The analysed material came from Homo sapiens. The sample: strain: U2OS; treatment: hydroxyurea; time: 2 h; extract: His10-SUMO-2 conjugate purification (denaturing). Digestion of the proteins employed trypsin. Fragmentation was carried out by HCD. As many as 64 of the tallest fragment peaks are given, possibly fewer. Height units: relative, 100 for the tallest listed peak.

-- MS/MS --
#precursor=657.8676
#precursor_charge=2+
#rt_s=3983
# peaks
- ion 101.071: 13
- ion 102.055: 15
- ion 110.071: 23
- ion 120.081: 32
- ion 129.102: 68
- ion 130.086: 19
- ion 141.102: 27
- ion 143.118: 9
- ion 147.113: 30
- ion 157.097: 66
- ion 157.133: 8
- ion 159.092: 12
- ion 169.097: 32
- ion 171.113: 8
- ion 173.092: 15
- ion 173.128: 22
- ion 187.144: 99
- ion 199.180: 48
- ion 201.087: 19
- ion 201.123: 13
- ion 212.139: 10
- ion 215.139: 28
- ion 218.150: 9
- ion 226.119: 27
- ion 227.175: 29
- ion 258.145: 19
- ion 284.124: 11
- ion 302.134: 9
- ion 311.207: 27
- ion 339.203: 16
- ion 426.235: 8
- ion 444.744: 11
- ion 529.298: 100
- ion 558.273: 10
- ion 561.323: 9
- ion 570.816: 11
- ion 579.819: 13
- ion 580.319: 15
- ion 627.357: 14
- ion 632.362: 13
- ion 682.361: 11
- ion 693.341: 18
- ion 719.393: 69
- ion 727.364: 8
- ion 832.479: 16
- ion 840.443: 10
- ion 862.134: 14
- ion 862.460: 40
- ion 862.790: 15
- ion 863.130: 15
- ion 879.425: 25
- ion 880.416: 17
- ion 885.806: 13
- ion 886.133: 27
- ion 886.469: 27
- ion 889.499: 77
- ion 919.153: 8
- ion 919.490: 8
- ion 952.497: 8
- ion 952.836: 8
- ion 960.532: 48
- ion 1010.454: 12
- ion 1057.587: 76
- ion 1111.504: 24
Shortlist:
* (+43.01)-LTPAGISATEIAK, probability 99%
Elemental formula: C57H99N15O20 | Calculated mass: 1313.7191 Da | Cleavages seen: 10 of 12 | Source protein: PR domain zinc finger protein 2 (PRDM2, Q13029) | Stretches of unproven order: T9-I11
Fragment annotation:
| m/z | ion |
|---|---|
| 147.11 | y1 |
| 218.15 | y2 |
| 561.32 | y5 |
| 632.36 | y6 |
| 719.39 | y7 |
| 832.48 | y8 |
| 889.50 | y9 |
| 960.53 | y10 |
| 1057.59 | y11 |
| 529.30 | y11++ |
| 579.82 | y12++ |
| 157.10 | b1 |
| 258.15 | b2 |
| 426.24 | b4 |
| 130.09 | y1-NH3 |
| 201.12 | y2-NH3 |
| 570.82 | y12-H2O++ |
| 129.10 | a1 |
| 141.10 | internal PA-CO |
| 143.12 | internal GI-CO |
| 169.10 | internal PA |
| 171.11 | internal GI |
| 173.09 | internal AT |
| 226.12 | internal PAG |
| 284.12 | internal ATE-H2O |
| 302.13 | internal ATE |
| 339.20 | internal PAGI |
| 102.06 | immonium E |
| 580.32 | y12++ iso1 |